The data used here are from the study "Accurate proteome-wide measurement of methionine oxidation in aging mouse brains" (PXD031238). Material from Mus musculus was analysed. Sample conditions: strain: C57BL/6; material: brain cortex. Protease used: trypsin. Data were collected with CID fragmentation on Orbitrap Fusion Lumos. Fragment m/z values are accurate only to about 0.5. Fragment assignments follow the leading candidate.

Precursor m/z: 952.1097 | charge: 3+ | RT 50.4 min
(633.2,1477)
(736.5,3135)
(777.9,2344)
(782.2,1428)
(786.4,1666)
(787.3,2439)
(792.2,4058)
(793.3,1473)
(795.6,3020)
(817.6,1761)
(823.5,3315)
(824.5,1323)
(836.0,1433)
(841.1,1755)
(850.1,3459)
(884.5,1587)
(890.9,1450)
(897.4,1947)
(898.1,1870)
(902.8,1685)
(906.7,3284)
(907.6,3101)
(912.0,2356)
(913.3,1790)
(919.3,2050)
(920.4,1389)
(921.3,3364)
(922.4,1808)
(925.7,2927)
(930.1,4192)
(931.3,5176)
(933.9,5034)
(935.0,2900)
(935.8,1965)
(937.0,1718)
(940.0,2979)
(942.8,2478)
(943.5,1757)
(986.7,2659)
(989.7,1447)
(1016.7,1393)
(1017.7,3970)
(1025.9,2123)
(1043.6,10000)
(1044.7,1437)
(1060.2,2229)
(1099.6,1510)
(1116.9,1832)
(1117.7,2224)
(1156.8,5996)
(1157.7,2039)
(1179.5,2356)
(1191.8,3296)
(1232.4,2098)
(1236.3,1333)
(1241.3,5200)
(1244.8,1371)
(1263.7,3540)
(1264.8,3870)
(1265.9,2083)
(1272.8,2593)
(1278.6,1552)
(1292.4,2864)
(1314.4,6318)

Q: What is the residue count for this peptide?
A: Length: 26 residues.

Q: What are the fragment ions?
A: [(736.5, "y6+"), (792.2, "y14++"), (823.5, "y7+"), (824.5, "y7+ isotope"), (850.1, "b16++"), (906.7, "b17++"), (933.9, "y17++"), (986.7, "y8+"), (989.7, "b9+"), (1016.7, "b19++"), (1043.6, "y9+"), (1044.7, "y9+ isotope"), (1060.2, "b20++"), (1156.8, "y10+"), (1157.7, "y10+ isotope"), (1244.8, "a12+"), (1272.8, "b12+"), (1292.4, "b24++"), (1314.4, "y24++")]

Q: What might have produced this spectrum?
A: VQAENDFGKGPEPDTIIGYSGEDYPR (0.99)

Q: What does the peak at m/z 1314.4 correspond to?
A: What appears at m/z 1314.4 is y24++, namely the last 24 residues (AENDFGKGPEPDTIIGYSGEDYPR), charge 2+.